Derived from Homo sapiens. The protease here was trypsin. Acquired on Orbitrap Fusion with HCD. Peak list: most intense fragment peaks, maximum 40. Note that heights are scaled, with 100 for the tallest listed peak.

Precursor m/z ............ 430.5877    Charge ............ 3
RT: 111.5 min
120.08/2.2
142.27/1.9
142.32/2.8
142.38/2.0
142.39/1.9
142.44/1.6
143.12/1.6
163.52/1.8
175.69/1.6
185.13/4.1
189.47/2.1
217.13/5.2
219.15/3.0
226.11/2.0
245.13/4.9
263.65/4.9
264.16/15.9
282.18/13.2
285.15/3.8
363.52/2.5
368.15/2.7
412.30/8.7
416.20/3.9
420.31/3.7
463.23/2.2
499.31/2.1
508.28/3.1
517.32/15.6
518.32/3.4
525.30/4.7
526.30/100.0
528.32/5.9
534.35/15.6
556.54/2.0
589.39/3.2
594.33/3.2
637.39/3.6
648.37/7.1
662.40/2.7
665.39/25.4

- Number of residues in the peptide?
  Number of residues: 11.

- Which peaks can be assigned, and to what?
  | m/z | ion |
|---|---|
| 526.30 | y_4 |
| 665.39 | b_6 |
| 534.35 | b_5 |
| 517.32 | b_5-NH3 |
| 282.18 | y_2 |
| 648.37 | b_6-NH3 |
| 217.13 | internal PF-CO |
| 245.13 | internal PF |
| 263.65 | y_4++ |
| 185.13 | y_1 |
| 416.20 | internal AVNM |
| 285.15 | internal AVN |
| 420.31 | b_4 |
| 637.39 | a_6 |
| 120.08 | imm. F |

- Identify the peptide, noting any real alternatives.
  K(+8.01)LAVNMVPFPR(+10.01)
Chance of being right: 99%

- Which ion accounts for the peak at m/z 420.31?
  You are looking at b_4 at m/z 420.31, which corresponds to the first 4 residues (KLAV), charge 1+.

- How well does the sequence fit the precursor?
  Using the theoretical m/z of 430.5888, one obtains an error of -2.5 ppm.

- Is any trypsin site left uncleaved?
  Missed cleavages: none.